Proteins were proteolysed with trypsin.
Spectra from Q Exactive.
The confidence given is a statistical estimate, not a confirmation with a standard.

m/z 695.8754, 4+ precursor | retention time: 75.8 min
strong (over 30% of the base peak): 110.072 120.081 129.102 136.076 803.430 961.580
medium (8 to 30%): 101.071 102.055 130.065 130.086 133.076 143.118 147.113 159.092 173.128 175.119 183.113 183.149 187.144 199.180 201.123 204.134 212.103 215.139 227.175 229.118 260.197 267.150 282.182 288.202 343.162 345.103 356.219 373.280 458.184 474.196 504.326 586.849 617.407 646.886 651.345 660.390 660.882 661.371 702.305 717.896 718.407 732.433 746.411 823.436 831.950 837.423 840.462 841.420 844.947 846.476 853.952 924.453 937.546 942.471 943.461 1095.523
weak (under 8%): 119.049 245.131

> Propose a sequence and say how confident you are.
INAAKIITHPNFNGNTLDNDIMLIK
Assignment confidence: near certain, 99%

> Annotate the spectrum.
120.081 -> F immonium; 110.072 -> H immonium; 129.102 -> y1-H2O; 803.430 -> b15++; 147.113 -> y1; 844.947 -> b16-H2O++; 746.411 -> b14++; 345.103 -> internal-DND; 717.896 -> b13++; 130.086 -> y1-NH3; 260.197 -> y2; 504.326 -> y4; 187.144 -> y3++; 373.280 -> y3; 853.952 -> b16++; 846.476 -> y7; 732.433 -> y6; 617.407 -> y5; 343.162 -> internal-LDN

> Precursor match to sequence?
The m/z calculates to 695.8745, so the error is +1.2 ppm.